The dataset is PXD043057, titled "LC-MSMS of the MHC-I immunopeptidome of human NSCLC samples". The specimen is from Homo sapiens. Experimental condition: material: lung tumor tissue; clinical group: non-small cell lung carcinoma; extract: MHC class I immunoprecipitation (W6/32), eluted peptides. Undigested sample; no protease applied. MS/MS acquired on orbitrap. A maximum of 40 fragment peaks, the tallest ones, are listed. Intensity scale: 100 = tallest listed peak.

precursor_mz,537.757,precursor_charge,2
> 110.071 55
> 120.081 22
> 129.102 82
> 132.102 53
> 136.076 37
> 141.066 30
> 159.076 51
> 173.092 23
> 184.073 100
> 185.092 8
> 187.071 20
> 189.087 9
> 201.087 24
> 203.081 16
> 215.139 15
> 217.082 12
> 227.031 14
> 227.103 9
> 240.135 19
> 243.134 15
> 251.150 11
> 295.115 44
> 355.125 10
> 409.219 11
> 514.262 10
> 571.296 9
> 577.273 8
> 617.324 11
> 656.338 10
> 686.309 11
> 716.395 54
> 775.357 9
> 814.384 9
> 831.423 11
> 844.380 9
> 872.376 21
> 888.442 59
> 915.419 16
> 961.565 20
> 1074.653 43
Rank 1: GEGDVREEAL [0.99]
Modifications: none
Explained intensity: 30%
Species: Homo sapiens
Precursor neutral mass: 1073.499 Da
Peak labels: y8 at 888.442 | y6 at 716.395 | y1 at 132.102 | a2 at 159.076 | b8 at 872.376 | b2 at 187.071 | y7 at 831.423 | y5 at 617.324 | int. VREE at 514.262 | a8 at 844.380